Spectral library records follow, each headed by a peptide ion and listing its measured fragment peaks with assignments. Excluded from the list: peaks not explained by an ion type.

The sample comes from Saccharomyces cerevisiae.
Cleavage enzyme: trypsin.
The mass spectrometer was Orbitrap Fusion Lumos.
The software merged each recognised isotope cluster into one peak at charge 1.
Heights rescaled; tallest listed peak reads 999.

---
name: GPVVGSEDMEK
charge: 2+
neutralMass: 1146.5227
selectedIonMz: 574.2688
masses: [226.155, 254.150, 258.144, 276.156, 325.224, 353.219, 407.197, 522.225, 545.758, 738.300, 795.321, 876.378, 894.389, 993.457]
heights: [269, 490, 78, 74, 193, 59, 96, 62, 46, 150, 999, 73, 969, 271]
ann: ["a3", "b3", "y2-18", "y2", "a4", "b4", "y3", "y4", "y10^2", "y6", "y7", "y8-18", "y8", "y9"]
Match confidence: 99%

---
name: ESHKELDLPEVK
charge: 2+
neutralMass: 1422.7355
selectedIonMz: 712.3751
masses: [199.108, 225.098, 227.103, 228.171, 246.182, 266.161, 326.172, 336.131, 340.187, 354.142, 357.214, 375.225, 464.226, 472.277, 482.237, 525.268, 535.809, 567.351, 580.784, 585.361, 589.788, 593.269, 611.281, 700.389, 706.351, 724.364, 813.473, 821.379, 839.391, 924.500, 934.463, 942.515, 952.474, 1070.610, 1160.560, 1178.569, 1207.670, 1259.633, 1277.637, 1294.702, 1423.743]
heights: [69, 67, 221, 51, 437, 135, 151, 285, 45, 166, 65, 41, 131, 667, 151, 50, 57, 42, 66, 441, 106, 139, 87, 140, 49, 65, 190, 231, 236, 134, 248, 547, 358, 507, 155, 204, 403, 41, 54, 148, 999]
ann: ["PE-28 internal", "SH internal", "PE internal", "y2-18", "y2", "HK internal", "DLP internal", "b3-18", "LPE internal", "b3", "y3-18", "y3", "b4-18", "y4", "b4", "b9^2", "y9^2", "y5-18", "b10-18^2", "y5", "b10^2", "b5-18", "b5", "y6", "b6-18", "b6", "y7", "b7-18", "b7", "y8-18", "b8-18", "y8", "b8", "y9", "b10-18", "b10", "y10", "b11-18", "b11", "y11", "p"]
Match confidence: 99%

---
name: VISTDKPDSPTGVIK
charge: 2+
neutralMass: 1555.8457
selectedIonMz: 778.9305
masses: [185.165, 189.087, 213.160, 244.129, 260.197, 286.104, 300.192, 304.114, 327.167, 345.178, 355.198, 383.230, 416.288, 432.210, 516.267, 521.304, 590.799, 614.388, 629.339, 644.356, 663.850, 701.420, 769.923, 816.446, 856.441, 895.491, 913.500, 943.475, 1041.595, 1156.622, 1170.609, 1180.589, 1198.596, 1257.671, 1279.660, 1297.666, 1326.695, 1344.702, 1410.747, 1457.786]
heights: [433, 34, 256, 112, 151, 52, 47, 51, 27, 33, 47, 53, 62, 47, 59, 45, 36, 125, 51, 27, 54, 209, 48, 50, 44, 65, 999, 46, 175, 170, 31, 30, 227, 97, 39, 131, 28, 709, 49, 103]
ann: ["a2", "ST internal", "b2", "DK internal", "y2", "STD-18 internal", "b3", "STD internal", "TDK-18 internal", "TDK internal", "PTGV internal", "b4-18", "y4", "STDK internal", "b5", "y10^2", "b12-18^2", "y6", "y12^2", "b6", "y13-18^2", "y7", "p-18^2", "y8", "b8", "y9-18", "y9", "b9", "y10", "y11", "a12", "b12-18", "b12", "y12", "b13-18", "b13", "y13-18", "y13", "b14", "y14"]
Match confidence: 99%